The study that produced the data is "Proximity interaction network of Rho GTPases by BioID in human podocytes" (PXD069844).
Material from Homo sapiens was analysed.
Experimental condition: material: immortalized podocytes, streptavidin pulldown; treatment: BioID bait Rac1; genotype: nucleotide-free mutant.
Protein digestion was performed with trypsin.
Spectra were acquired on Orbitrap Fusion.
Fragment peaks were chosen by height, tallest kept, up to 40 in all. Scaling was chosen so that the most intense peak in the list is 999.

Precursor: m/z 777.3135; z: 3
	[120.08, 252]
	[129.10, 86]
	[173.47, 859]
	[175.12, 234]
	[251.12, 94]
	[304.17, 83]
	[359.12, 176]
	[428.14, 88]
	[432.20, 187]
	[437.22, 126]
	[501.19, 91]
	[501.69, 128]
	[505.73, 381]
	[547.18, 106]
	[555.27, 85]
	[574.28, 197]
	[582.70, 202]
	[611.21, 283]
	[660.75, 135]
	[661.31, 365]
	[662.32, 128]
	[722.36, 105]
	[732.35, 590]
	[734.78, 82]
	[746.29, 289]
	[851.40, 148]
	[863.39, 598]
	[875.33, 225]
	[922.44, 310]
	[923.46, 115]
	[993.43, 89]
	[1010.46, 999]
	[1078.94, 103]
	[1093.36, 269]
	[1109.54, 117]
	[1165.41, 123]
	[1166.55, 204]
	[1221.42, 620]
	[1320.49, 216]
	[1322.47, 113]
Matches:
  REC[Carboxymethyl]PSDEC[Carboxymethyl]GAGVFMASHFDR (confidence 0.99)
Monoisotopic mass: 2328.9198 Da | Precursor error: -0.5 ppm | Explained intensity: 71% | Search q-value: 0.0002 | Protein's organism: Homo sapiens | Observed mass: 2328.919 Da
Identified fragments:
m/z 1010.46: y8
m/z 1221.42: b11
m/z 863.39: y7
m/z 732.35: y6
m/z 505.73: y8++
m/z 661.31: y5
m/z 746.29: b6
m/z 611.21: b11++
m/z 1093.36: b9
m/z 120.08: imm. F
m/z 175.12: y1
m/z 875.33: b7
m/z 1320.49: b12
m/z 1166.55: y10
m/z 582.70: b10++
m/z 574.28: y4
m/z 432.20: y7++
m/z 660.75: b12++
m/z 437.22: y3
m/z 1109.54: y9
m/z 547.18: b9++
m/z 993.43: y8-NH3
m/z 555.27: y9++
m/z 304.17: internal-GVF